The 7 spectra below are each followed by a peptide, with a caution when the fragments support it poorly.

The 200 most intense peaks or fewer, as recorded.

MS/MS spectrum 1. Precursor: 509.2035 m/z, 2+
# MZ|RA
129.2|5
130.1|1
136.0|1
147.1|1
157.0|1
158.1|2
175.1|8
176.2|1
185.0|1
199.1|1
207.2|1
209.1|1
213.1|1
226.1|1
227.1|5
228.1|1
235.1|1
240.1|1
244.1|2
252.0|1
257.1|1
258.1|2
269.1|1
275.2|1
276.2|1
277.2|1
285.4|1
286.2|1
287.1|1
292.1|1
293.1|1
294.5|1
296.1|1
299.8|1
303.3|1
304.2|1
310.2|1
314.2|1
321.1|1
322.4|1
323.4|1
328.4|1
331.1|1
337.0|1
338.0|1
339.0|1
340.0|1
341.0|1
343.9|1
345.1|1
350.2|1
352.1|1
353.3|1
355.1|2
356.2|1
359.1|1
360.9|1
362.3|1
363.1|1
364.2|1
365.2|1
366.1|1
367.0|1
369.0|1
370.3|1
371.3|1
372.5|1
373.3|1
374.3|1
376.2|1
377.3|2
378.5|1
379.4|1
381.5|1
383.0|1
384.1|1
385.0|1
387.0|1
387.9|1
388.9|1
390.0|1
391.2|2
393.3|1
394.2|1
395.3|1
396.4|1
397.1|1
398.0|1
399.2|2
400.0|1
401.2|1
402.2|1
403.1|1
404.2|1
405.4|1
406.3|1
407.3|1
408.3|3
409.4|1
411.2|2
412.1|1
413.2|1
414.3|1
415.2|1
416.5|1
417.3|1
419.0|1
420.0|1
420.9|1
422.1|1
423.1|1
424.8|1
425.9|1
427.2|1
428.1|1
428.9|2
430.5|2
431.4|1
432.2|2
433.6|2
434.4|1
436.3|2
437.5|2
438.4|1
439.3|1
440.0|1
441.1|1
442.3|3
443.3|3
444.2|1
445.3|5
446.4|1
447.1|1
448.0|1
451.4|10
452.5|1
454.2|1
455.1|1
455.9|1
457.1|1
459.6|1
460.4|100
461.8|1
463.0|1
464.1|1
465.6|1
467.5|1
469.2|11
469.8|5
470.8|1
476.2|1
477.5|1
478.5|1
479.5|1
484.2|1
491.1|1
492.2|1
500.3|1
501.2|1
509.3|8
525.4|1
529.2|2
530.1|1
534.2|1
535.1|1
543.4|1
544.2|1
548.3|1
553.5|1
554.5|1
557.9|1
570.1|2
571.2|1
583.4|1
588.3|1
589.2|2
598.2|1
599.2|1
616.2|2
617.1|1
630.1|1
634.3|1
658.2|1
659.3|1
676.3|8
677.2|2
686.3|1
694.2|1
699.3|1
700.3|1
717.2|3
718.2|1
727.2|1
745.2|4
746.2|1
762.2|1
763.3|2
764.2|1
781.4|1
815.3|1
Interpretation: SRS(ph)ESSER (prob. 0.50) / SRSES(ph)SER (prob. 0.40) / SRSESS(ph)ER (prob. 0.10)
Species: Mus musculus
Annotated peaks (first sequence): y(1) (175.1) | y(3) (391.2) | b(2) (244.1) | b(3) (411.2) | y(6)-H3PO4 (676.3) | b(2)-NH3 (227.1) | b(4)-H3PO4 (442.3) | b(5)-H3PO4 (529.2) | b(7)-H3PO4 (745.2) | precursor-H3PO4(2+) (460.4) | b(5)-H3PO4 iso1 (530.1) | y(6)-H3PO4 iso1 (677.2) | b(7)-H3PO4 iso1 (746.2)

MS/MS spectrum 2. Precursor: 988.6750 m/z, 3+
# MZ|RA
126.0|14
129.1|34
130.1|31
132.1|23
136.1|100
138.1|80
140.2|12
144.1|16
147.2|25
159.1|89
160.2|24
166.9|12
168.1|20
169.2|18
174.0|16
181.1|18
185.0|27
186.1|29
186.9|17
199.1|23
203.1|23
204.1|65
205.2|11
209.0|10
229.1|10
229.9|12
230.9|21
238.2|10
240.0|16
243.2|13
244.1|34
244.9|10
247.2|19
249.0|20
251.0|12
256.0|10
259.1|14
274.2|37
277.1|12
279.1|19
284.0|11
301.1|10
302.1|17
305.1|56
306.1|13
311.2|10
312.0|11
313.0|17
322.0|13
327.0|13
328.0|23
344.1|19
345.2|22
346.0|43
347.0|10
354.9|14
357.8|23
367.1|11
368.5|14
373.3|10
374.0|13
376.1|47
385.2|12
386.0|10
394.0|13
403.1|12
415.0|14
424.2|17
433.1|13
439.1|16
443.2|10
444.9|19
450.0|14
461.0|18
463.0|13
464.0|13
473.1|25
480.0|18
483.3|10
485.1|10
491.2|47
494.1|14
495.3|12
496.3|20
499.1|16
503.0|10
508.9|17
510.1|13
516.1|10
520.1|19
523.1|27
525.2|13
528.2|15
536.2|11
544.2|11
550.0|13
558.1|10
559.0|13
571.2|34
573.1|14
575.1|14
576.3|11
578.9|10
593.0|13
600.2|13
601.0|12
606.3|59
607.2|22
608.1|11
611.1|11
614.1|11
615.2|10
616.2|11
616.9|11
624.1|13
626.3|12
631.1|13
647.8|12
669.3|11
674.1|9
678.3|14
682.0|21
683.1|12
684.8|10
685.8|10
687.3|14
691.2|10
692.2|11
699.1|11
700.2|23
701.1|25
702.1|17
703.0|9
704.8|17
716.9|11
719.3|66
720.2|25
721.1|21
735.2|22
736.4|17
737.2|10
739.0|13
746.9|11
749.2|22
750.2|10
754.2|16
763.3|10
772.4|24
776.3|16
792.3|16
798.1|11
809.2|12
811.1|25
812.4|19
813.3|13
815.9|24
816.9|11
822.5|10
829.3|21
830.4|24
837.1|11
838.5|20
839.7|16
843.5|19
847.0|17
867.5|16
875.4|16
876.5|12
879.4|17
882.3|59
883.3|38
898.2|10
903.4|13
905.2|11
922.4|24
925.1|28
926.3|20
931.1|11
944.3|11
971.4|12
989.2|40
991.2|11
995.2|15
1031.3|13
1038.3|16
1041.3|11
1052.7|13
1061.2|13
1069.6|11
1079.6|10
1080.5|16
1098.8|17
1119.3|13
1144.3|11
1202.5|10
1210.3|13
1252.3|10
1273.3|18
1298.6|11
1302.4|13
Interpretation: no peptide assigned

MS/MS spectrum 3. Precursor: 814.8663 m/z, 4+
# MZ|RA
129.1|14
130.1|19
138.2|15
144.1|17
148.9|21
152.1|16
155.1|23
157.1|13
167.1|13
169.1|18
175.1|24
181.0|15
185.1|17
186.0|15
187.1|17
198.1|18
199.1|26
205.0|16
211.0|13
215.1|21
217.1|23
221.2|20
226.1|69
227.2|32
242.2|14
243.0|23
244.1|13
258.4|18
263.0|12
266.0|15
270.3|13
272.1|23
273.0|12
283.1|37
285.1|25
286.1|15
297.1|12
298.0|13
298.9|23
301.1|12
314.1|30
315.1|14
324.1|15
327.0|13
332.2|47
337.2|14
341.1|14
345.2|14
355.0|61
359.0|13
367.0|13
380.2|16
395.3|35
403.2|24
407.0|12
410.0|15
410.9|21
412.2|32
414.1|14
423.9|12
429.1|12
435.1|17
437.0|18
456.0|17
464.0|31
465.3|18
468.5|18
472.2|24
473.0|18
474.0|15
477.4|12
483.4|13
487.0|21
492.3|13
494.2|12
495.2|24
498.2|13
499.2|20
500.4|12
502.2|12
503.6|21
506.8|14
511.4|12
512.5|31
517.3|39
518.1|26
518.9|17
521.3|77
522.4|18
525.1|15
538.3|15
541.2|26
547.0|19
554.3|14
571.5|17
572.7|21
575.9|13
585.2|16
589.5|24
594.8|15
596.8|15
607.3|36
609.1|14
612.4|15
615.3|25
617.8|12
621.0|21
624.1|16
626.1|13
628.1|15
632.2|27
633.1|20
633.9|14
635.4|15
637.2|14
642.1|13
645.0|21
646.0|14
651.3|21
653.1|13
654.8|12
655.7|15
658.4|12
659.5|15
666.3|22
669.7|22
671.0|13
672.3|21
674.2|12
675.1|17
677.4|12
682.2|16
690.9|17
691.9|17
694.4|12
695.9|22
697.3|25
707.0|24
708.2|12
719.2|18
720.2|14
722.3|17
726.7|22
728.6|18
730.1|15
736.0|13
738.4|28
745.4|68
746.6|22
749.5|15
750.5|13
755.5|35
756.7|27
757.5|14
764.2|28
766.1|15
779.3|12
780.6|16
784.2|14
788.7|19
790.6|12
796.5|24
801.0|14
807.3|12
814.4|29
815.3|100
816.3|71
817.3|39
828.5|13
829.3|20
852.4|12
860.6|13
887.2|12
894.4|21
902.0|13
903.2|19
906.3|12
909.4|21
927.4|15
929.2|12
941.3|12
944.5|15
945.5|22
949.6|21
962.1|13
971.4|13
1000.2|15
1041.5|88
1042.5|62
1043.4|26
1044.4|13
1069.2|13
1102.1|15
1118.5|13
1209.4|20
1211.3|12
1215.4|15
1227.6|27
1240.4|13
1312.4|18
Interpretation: no peptide assigned

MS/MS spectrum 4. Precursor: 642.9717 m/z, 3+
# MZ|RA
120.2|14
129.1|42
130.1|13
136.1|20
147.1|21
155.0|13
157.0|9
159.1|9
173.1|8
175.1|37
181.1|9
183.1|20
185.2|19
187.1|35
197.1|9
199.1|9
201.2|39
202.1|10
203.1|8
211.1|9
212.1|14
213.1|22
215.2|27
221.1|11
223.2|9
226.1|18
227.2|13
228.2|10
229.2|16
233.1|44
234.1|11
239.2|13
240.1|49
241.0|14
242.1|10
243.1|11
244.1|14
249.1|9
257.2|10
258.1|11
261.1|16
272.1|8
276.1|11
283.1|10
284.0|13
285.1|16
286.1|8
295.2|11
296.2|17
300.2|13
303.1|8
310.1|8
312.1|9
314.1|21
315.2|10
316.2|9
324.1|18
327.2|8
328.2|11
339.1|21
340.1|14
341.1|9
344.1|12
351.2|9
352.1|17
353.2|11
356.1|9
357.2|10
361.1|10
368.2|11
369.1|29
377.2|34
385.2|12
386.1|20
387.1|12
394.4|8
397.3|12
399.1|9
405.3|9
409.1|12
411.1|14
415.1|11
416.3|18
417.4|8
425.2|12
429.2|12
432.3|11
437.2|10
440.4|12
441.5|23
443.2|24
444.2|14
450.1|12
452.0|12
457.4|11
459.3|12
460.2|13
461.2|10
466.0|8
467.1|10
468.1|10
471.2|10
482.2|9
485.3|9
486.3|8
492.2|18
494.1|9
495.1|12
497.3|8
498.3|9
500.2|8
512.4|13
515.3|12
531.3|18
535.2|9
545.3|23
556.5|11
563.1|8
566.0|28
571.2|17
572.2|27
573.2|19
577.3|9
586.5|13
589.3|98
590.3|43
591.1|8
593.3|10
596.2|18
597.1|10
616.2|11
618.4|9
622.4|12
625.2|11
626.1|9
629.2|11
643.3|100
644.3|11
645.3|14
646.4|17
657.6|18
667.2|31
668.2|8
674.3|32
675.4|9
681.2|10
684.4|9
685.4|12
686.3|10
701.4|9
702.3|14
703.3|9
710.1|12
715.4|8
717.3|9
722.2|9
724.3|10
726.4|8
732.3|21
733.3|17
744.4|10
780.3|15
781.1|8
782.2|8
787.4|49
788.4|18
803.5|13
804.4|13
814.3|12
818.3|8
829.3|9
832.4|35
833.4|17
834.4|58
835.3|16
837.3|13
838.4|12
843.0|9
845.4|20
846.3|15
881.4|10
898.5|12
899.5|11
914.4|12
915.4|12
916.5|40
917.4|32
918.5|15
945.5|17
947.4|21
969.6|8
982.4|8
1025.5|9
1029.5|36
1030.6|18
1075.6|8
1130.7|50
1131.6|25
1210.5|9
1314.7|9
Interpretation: EKS(ph)SFPLLQT(ph)LM(ox)INK via the M+2 peak (prob. 0.25) / EKSS(ph)FPLLQT(ph)LM(ox)INK via the M+2 peak (prob. 0.10) / EKS(ph)S(ph)FPLLQTLM(ox)INK via the M+2 peak (prob. 0.05)
Annotated peaks (first sequence): y(1) (147.1) | y(2) (261.1) | y(13)(2+) (834.4) | y(14)(2+) (898.5) | b(2) (258.1) | b(3) (425.2) | b(8) (982.4) | b(10)(2+) (646.4) | y(1)-H2O (129.1) | b(2)-H2O (240.1) | Imm-F (120.2)

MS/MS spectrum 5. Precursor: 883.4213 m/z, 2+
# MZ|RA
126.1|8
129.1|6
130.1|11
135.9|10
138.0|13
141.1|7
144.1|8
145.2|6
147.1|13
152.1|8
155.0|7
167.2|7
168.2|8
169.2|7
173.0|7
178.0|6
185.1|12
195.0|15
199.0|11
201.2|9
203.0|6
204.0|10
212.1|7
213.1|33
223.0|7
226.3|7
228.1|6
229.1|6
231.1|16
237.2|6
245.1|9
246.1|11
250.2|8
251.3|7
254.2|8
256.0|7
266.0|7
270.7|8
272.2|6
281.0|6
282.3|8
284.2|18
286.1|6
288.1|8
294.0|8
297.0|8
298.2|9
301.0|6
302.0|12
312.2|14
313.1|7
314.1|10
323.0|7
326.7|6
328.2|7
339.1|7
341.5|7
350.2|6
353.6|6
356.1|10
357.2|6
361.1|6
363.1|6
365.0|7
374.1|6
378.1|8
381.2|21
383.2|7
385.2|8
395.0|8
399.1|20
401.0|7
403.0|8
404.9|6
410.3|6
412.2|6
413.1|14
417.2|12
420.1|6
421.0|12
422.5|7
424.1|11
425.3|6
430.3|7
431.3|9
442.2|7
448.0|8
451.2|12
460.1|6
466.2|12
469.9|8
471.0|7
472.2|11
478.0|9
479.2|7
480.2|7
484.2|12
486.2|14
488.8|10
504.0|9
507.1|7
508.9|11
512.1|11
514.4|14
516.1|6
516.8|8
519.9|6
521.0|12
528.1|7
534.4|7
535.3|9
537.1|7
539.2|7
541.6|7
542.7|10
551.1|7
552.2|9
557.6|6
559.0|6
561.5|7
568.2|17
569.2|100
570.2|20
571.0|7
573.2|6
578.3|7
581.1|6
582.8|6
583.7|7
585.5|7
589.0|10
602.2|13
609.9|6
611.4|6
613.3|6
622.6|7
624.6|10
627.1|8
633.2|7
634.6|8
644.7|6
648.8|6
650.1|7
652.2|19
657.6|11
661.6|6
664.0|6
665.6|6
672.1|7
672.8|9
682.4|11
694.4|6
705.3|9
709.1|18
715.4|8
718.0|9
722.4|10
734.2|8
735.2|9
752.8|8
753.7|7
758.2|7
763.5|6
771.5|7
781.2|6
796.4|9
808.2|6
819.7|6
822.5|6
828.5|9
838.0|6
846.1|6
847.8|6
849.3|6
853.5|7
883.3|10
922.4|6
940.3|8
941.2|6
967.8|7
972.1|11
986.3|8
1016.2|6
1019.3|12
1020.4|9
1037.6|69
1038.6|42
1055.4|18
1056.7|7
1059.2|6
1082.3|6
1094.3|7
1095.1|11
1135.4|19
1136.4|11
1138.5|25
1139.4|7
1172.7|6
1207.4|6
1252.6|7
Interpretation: ETVSLTPSGSAS(ph)PPSLR (prob. 0.85) / ETVSLTPSGS(ph)ASPPSLR (prob. 0.10)
Molecular formula: C71H121N20O30P
Species: Mus musculus
Residues whose order the peaks leave open: E1-T2, V3-S4, L5-T6, P7-S12, P14-S15, L16-R17
Annotated peaks (first sequence): y(2) (288.1) | y(4) (472.2) | y(5) (569.2) | y(11) (1135.4) | b(2) (231.1) | b(4) (417.2) | y(8)-H3PO4 (796.4) | y(9)-H3PO4 (853.5) | y(11)-H3PO4 (1037.6) | y(12)-H3PO4 (1138.5) | b(2)-H2O (213.1) | b(3)-H2O (312.2) | b(6)-H2O (613.3) | a(2) (203.0) | a(3) (302.0) | b(4)-H2O or y(8)-H3PO4(2+) (399.1) | y(5) iso1 (570.2) | y(11) iso1 (1136.4) | y(12)-H3PO4 iso1 (1139.4)

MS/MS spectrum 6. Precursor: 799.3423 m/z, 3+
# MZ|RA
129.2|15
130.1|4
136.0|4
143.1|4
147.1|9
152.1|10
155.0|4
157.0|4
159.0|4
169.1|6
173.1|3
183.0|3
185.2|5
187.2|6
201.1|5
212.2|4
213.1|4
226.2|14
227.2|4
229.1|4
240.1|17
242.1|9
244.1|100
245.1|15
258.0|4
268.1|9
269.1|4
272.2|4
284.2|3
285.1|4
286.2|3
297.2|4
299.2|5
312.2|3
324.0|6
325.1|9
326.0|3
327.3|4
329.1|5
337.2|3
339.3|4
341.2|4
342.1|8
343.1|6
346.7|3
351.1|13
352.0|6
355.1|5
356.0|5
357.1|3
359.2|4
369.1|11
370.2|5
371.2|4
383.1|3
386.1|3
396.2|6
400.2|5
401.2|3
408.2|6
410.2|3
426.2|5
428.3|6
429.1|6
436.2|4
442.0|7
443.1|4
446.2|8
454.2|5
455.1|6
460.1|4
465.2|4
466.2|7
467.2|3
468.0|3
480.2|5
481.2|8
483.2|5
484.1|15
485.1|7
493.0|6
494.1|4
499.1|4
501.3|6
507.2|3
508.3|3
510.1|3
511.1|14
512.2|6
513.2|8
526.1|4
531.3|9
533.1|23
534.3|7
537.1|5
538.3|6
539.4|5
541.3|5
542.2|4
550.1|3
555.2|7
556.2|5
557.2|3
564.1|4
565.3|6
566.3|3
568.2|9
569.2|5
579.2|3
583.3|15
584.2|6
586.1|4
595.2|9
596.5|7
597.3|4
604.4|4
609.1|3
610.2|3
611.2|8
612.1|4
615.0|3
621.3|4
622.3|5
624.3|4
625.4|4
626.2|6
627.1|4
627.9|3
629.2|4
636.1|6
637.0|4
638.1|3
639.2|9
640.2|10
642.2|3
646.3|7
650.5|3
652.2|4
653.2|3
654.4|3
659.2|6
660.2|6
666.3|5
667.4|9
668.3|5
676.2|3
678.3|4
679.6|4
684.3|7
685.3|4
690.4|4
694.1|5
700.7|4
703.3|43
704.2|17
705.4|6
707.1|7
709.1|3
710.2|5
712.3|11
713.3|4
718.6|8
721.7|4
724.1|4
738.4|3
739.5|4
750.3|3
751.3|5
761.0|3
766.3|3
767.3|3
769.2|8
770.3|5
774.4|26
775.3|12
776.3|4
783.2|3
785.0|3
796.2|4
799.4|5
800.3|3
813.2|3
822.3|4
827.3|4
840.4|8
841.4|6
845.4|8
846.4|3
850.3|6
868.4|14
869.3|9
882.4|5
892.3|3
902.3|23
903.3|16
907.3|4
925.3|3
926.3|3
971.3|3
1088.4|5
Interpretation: (pyro)-QKEDVEGVGTS(ph)DGEGAAGLSSDPK (prob. 0.55) / (pyro)-QKEDVEGVGT(ph)SDGEGAAGLSSDPK (prob. 0.45)
Species: Mus musculus
Annotated peaks (first sequence): y(1) (147.1) | y(2) (244.1) | y(3) (359.2) | y(4) (446.2) | y(5) (533.1) | y(6) (646.3) | y(7) (703.3) | y(8) (774.4) | y(9) (845.4) | y(10) (902.3) | b(2) (240.1) | b(3) (369.1) | b(4) (484.1) | b(5) (583.3) | b(6) (712.3) | b(8) (868.4) | y(1)-H2O (129.2) | y(2)-H2O (226.2) | y(3)-NH3 (342.1) | b(3)-H2O (351.1) | a(8) (840.4) | b(4) iso1 (485.1) | y(5) iso1 (534.3) | b(5) iso1 (584.2) | y(7) iso1 (704.2) | b(6) iso1 (713.3) | y(8) iso1 (775.3) | y(9) iso1 (846.4) | b(8) iso1 (869.3) | y(10) iso1 (903.3)

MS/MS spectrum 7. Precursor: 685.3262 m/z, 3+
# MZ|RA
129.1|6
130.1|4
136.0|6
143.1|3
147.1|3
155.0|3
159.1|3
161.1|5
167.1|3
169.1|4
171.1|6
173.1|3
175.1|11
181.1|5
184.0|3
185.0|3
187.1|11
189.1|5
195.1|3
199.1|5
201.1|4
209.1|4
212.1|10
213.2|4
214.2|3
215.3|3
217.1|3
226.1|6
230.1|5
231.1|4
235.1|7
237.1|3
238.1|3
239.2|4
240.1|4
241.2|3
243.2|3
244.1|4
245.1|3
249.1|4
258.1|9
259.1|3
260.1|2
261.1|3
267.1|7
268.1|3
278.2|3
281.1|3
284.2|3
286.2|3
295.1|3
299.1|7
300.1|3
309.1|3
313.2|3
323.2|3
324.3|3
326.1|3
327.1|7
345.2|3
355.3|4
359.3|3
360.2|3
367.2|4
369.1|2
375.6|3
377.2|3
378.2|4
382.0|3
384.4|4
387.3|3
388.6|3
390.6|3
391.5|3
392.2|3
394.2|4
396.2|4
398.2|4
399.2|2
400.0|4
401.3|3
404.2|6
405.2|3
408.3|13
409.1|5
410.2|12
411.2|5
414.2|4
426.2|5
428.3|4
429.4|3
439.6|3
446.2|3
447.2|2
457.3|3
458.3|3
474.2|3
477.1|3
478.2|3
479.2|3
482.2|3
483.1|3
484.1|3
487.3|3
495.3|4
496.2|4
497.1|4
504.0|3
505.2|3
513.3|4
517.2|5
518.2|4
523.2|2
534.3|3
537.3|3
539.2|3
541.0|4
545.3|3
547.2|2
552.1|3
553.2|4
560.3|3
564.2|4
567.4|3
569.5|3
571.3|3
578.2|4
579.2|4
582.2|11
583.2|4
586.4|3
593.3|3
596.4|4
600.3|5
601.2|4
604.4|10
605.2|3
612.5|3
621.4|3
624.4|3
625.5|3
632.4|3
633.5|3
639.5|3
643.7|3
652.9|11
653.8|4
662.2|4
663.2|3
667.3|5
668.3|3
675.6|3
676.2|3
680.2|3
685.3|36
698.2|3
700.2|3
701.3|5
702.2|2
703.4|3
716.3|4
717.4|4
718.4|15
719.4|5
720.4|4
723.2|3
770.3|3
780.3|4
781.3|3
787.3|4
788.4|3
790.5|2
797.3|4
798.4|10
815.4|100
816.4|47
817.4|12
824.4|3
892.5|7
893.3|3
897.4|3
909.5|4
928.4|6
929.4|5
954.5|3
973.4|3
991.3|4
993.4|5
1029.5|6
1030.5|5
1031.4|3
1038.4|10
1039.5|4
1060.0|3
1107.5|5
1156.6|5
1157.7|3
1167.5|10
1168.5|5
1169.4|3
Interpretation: no confident match

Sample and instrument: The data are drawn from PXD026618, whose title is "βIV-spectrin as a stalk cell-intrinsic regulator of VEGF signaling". The sample originates from Mus musculus. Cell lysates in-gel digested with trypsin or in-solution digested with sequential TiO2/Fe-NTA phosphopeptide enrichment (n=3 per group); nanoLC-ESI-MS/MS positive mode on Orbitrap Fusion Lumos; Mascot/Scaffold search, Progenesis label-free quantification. Instrument: Orbitrap Fusion Lumos. Fragment tolerance: 0.5 m/z.